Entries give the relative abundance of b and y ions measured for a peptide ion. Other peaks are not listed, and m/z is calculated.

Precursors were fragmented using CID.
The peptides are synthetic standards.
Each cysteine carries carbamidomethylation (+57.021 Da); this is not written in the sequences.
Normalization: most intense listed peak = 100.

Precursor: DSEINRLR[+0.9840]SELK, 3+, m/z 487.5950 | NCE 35
147.113 1% [y1]
203.066 9% [b2]
260.197 6% [y2]
317.182 7% [y5++]
332.109 9% [b3]
358.172 3% [b6++]
373.724 15% [y6++]
389.239 7% [y3]
414.714 5% [b7++]
445.193 10% [b4]
451.775 15% [y7++]
476.271 51% [y4]
508.796 70% [y8++]
536.773 2% [b9++]
559.236 3% [b5]
565.338 100% [y9++]
601.294 5% [b10++]
629.859 89% [y10++]
633.357 1% [y5]
657.836 5% [b11++]
673.375 4% [y11++]
715.337 1% [b6]
746.441 4% [y6]
828.421 2% [b7]

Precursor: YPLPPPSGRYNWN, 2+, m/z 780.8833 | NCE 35
261.123 3% [b2]
374.207 6% [b3]
471.260 2% [b4]
497.230 4% [y8++]
545.757 17% [y9++]
594.283 100% [y10++]
650.825 13% [y11++]
699.352 1% [y12++]
993.454 8% [y8]
1090.506 17% [y9]
1187.559 40% [y10]
1300.643 4% [y11]

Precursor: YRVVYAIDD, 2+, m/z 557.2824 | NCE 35
249.072 43% [y2]
320.172 2% [b2]
362.156 11% [y3]
376.708 2% [b6++]
419.240 8% [b3]
433.193 37% [y4]
490.764 63% [b8++]
518.309 25% [b4]
596.256 16% [y5]
681.372 22% [b5]
695.325 2% [y6]
752.409 32% [b6]
794.393 2% [y7]
865.493 100% [b7]
980.520 6% [b8]

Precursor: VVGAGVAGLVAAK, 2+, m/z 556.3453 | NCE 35
199.144 13% [b2]
218.150 3% [y2]
256.166 9% [b3]
289.187 9% [y3]
327.203 10% [b4]
384.224 11% [b5]
388.255 9% [y4]
457.277 12% [y11++]
483.293 26% [b6]
501.340 4% [y5]
506.811 11% [y12++]
611.351 2% [b8]
629.398 60% [y7]
724.435 8% [b9]
728.466 13% [y8]
785.488 50% [y9]
823.504 8% [b10]
856.525 7% [y10]
894.541 5% [b11]
913.547 100% [y11]
965.578 4% [b12]
1012.615 1% [y12]

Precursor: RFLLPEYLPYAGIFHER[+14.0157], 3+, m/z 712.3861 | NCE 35
301.656 2% [y4++]
304.177 2% [b2]
318.177 4% [y2]
358.198 2% [y5++]
378.724 1% [b6++]
386.709 4% [y6++]
417.261 1% [b3]
422.227 5% [y7++]
455.236 8% [y3]
460.255 10% [b7++]
503.759 6% [y8++]
516.797 9% [b8++]
530.345 8% [b4]
552.285 100% [y9++]
565.324 5% [b9++]
602.305 40% [y4]
608.827 8% [y10++]
627.398 2% [b5]
646.856 5% [b10++]
682.374 9% [b11++]
690.359 11% [y11++]
754.880 1% [y12++]
756.440 21% [b6]
767.427 5% [b13++]
772.410 41% [y6]
803.407 36% [y13++]
840.961 2% [b14++]
843.447 18% [y7]
859.949 6% [y14++]
909.490 5% [b15++]
916.491 11% [y15++]
919.504 31% [b7]
974.012 7% [b16++]
990.025 5% [y16++]
1006.510 9% [y8]
1032.588 67% [b8]
1103.563 50% [y9]
1216.647 2% [y10]
1292.704 3% [b10]
1363.741 1% [b11]
1420.762 3% [b12]
1533.846 1% [b13]